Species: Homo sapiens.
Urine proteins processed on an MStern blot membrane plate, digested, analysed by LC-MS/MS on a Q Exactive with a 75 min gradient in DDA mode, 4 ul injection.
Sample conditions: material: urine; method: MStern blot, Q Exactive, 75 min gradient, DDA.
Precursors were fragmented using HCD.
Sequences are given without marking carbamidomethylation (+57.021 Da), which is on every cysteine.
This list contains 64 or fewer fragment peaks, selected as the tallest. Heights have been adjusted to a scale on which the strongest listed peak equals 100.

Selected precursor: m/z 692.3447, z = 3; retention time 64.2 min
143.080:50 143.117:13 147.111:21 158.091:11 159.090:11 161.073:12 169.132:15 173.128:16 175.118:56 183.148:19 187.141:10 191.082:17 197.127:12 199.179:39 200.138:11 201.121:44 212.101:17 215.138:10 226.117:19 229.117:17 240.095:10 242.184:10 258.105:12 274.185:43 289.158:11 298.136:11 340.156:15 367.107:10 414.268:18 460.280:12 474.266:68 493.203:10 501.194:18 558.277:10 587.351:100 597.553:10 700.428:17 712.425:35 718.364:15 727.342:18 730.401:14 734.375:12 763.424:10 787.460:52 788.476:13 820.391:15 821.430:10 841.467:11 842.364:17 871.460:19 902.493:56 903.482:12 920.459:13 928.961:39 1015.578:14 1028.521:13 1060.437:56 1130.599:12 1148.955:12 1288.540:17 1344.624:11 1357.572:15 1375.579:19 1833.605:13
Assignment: SMDNNRNLDLDSIIAEVR [near certain, 99%]
Elemental formula: C84H143N27O32S
Monoisotopic mass: 2074.0113 Da
Share of listed intensity explained: 52%
Bonds covered: 11 of 17
Measured neutral mass: 2074.012 Da
Assigned peaks: y1-17 158.091 | internal-SI-28 173.128 | y1 175.118 | a2 191.082 | internal-SI 201.121 | internal-LD 229.117 | y2 274.185 | y4 474.266 | y5 587.351 | y6 700.428 | y7 787.460 | y15(2+) 871.460 | y8 902.493 | y16-17(2+) 920.459 | y16(2+) 928.961 | y9 1015.578 | b9 1060.437 | y10 1130.599 | b11 1288.540 | b12-18 1357.572 | b12 1375.579